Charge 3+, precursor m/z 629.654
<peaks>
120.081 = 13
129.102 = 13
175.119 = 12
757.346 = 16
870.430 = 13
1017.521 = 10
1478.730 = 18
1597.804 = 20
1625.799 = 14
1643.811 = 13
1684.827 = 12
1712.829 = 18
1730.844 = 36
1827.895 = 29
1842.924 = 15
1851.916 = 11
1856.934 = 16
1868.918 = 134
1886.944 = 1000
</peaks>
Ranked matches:
1) RSFTSGPGARISSSSFSR | 0.90
Modified residues: none
Chemical formula: C79H127N27O27
Monoisotopic mass: 1885.9395 Da
Explained intensity: 85%
Cleavages seen: 7 of 17
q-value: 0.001
Peak labels:
<peaks>
120.081 = 13 <F immonium>
129.102 = 13 <?>
175.119 = 12 <y1>
757.346 = 16 <y7>
870.430 = 13 <y8>
1017.521 = 10 <b10>
1478.730 = 18 <b15>
1597.804 = 20 <a16>
1625.799 = 14 <b16>
1643.811 = 13 <y16>
1684.827 = 12 <a17>
1712.829 = 18 <b17>
1730.844 = 36 <y17>
1827.895 = 29 <?>
1842.924 = 15 <?>
1851.916 = 11 <?>
1856.934 = 16 <?>
1868.918 = 134 <?>
1886.944 = 1000 <p>
</peaks>

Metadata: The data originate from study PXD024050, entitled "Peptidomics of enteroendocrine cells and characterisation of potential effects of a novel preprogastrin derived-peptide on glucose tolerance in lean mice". The sample comes from Mus musculus. No protease step here; the peptides were measured undigested. Instrument = Q Exactive.